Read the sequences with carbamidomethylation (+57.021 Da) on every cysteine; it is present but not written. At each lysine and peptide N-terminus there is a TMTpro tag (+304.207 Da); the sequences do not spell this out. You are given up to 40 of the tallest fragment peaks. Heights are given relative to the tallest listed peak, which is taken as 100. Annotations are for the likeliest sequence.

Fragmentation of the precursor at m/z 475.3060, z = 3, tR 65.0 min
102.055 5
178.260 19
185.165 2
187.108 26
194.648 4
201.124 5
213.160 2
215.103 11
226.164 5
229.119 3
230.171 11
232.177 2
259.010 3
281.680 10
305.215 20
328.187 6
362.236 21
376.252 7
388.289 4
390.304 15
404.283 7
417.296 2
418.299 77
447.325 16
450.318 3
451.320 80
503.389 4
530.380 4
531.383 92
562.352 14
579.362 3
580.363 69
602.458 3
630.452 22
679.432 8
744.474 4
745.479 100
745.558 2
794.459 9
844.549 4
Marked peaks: {"y1 +K": 451.32, "y1++": 226.16, "y2 +E": 580.36, "y3 +V": 679.43, "y4 +D": 794.46, "b1 +I": 418.30, "b2 +L": 531.38, "b3 +V": 630.45, "b4 +D": 745.48, "b5 +V": 844.55, "y2-H2O": 562.35, "y2-H2O++": 281.68, "a1": 390.30, "a2": 503.39, "a3": 602.46, "int(LV-CO)": 185.17, "int(VD-CO)": 187.11, "int(VE-CO)": 201.12, "int(LV)": 213.16, "int(VD)": 215.10, "int(VE)": 229.12, "int(LVD)": 328.19, "imm E": 102.06, "cleaved tag": 305.22}
Potential peptides:
1. ILVDVEK | very high
Modifications: only the fixed ones
Chemical formula: C53[13C]14H116N10[15N]4O18
Calculated monoisotopic mass: 1422.8943 Da
Matched intensity: 84%
Cleavages seen: 6 of 6
From protein: Glycogen phosphorylase, brain form (Pygb, Q8CI94)
Location: 353-359
Measured neutral mass: 1422.896 Da
Residues the ladder does not order: none

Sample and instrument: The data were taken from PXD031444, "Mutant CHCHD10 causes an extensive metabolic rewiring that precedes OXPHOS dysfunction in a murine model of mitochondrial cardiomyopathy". Biological source: Mus musculus. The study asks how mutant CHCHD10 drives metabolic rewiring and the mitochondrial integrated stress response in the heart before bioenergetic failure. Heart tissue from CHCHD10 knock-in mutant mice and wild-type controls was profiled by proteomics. Sample conditions: material: heart. enzyme=trypsin. The peptide ions were fragmented by HCD; the mass spectrometer was Orbitrap Fusion Lumos.